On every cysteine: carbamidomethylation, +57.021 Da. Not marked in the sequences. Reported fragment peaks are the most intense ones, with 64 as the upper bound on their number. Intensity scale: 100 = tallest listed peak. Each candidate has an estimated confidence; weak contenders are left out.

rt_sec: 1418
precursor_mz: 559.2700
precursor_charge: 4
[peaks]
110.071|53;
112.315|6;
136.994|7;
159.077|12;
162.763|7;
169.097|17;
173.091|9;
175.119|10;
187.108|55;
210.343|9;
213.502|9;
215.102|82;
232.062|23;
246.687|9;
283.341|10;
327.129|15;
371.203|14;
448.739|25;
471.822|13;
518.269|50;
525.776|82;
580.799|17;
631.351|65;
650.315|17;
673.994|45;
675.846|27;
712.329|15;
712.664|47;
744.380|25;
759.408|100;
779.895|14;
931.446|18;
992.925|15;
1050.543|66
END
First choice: VDASDSTAHTAQPGHQLGNTAR (confident)
Modifications: none
Formula: C90H144N32O35
Precursor error: +1.7 ppm
Intensity explained: 81%
Backbone bonds with an ion: 13 of 21
Protein match: Protein FAM221B (FAM221B, A6H8Z2)
Measured neutral mass: 2233.051 Da
Residues the ladder does not order: D5-T7, T10-Q12, P13-G14, G18-A21
Assignments: [(175.119, "y1"), (518.269, "y5"), (631.351, "y6"), (759.408, "y7"), (448.739, "y8^2"), (1050.543, "y10"), (525.776, "y10^2"), (675.846, "y13^2"), (744.380, "y14^2"), (779.895, "y15^2"), (931.446, "y18^2"), (650.315, "y19^3"), (673.994, "y20^3"), (712.329, "y21^3"), (215.102, "b2"), (371.203, "y7-H2O^2"), (580.799, "y11-H2O^2"), (187.108, "a2"), (159.077, "int(AS)"), (173.091, "int(TA)"), (110.071, "immonium H")]

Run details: The biological source of the sample is Homo sapiens. The fragmentation method was HCD.